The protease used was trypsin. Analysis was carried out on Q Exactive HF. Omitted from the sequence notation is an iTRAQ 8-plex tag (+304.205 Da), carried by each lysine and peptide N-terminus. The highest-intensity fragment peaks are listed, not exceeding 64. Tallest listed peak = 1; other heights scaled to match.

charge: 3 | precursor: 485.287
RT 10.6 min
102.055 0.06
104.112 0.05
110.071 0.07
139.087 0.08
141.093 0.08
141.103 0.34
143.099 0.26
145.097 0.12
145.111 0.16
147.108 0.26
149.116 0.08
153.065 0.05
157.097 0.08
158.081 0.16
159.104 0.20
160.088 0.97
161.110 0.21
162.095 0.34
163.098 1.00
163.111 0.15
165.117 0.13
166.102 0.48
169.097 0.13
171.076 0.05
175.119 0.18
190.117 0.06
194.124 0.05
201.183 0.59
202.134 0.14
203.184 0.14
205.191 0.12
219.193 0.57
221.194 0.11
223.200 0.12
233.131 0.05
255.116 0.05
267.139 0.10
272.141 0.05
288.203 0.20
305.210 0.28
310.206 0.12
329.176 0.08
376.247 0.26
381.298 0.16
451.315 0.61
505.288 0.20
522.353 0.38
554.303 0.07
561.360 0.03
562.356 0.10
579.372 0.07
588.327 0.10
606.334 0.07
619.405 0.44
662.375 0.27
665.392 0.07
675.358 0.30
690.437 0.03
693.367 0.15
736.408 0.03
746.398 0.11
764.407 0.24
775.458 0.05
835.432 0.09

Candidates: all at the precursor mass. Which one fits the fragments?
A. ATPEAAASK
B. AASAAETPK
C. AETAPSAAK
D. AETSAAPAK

D, sequence AETSAAPAK. Matched fragment ions of the b and y series: 2 for A, 2 for B, 5 for C and 11 for D.

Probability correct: 0.99
Peak assignments:
451.315  y1
522.353  y2
619.405  y3
310.206  y3++
690.437  y4
376.247  b1
505.288  b2
606.334  b3
693.367  b4
764.407  b5
835.432  b6
588.327  b3-H2O
675.358  b4-H2O
746.398  b5-H2O
736.408  a5
102.055  imm(E)
305.210  whole tag